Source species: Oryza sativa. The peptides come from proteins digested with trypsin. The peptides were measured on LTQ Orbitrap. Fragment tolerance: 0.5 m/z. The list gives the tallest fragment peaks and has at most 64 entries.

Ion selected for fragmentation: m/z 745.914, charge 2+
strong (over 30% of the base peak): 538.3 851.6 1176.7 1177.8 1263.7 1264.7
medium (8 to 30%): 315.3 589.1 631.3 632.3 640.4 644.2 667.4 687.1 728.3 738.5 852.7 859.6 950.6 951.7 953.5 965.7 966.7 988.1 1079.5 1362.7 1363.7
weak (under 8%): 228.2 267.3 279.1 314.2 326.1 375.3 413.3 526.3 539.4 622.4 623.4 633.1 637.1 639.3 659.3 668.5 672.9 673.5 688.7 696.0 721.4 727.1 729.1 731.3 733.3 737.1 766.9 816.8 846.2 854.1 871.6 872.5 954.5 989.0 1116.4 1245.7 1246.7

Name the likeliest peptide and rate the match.
KVSPEVIAEYTVR
Reliability: confident

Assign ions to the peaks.
- 228.2: b2
- 315.3: b3
- 375.3: y3
- 538.3: y4
- 539.4: y4 M+1
- 589.1: y10^2
- 622.4: b6-18
- 632.3: y11^2
- 640.4: b6
- 667.4: y5
- 668.5: y5 M+1
- 721.4: y6-17
- 737.1: precursor-18^2
- 738.5: y6
- 851.6: y7
- 852.7: y7 M+1
- 950.6: y8
- 951.7: y8 M+1
- 953.5: b9
- 954.5: b9 M+1
- 1079.5: y9
- 1176.7: y10
- 1177.8: y10 M+1
- 1245.7: y11-18
- 1263.7: y11
- 1264.7: y11 M+1
- 1362.7: y12
- 1363.7: y12 M+1

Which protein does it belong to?
Fructose-bisphosphate aldolase 1, cytoplasmic (FBA1, P17784), residues 237 to 249.

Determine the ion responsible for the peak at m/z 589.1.
The peak at m/z 589.1 belongs to y10^2, i.e. the last 10 residues (PEVIAEYTVR), charge 2+.